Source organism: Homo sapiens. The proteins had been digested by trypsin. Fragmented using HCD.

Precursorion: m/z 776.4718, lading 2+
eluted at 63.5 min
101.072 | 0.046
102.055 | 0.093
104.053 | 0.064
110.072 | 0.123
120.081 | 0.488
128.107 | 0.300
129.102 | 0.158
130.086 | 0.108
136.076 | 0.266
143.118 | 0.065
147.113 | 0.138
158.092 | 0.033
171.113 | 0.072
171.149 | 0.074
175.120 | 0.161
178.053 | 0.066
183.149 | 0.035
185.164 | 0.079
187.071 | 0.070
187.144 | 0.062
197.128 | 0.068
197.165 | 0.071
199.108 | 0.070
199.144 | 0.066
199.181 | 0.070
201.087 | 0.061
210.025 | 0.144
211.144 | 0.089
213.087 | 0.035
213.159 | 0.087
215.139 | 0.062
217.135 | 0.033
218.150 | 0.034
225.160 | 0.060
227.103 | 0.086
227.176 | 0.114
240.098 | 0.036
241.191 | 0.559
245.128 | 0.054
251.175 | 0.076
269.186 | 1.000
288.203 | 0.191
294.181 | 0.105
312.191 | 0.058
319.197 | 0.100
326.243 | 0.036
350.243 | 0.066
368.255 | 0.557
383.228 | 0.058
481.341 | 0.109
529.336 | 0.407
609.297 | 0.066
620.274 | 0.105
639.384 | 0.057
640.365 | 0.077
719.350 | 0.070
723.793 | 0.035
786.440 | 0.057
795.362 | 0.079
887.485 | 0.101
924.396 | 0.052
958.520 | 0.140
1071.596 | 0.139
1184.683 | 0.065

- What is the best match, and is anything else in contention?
  [+42.0106]-LLVILATEQPLTAK, probability 0.99

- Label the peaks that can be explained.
  - imm(Q), 101.072
- imm(E), 102.055
- a1, 128.107
- y1-H2O, 129.102
- y1-NH3, 130.086
- y1, 147.113
- int. PL-CO, 183.149
- int. LV-CO, 185.164
- int. LT-CO, 187.144
- int. LT-H2O, 197.128
- int. IL-CO, 199.181
- int. PL, 211.144
- int. LV, 213.159
- int. LT, 215.139
- y2, 218.150
- int. IL, 227.176
- a2, 241.191
- b2-H2O, 251.175
- b2, 269.186
- int. PLT-H2O, 294.181
- int. PLT, 312.191
- y3, 319.197
- int. LVI, 326.243
- b3-H2O, 350.243
- b3, 368.255
- int. PLTA, 383.228
- b4, 481.341
- y5, 529.336
- y6-H2O, 639.384
- y6-NH3, 640.365
- y7, 786.440
- y8, 887.485
- y9, 958.520
- y10, 1071.596
- y11, 1184.683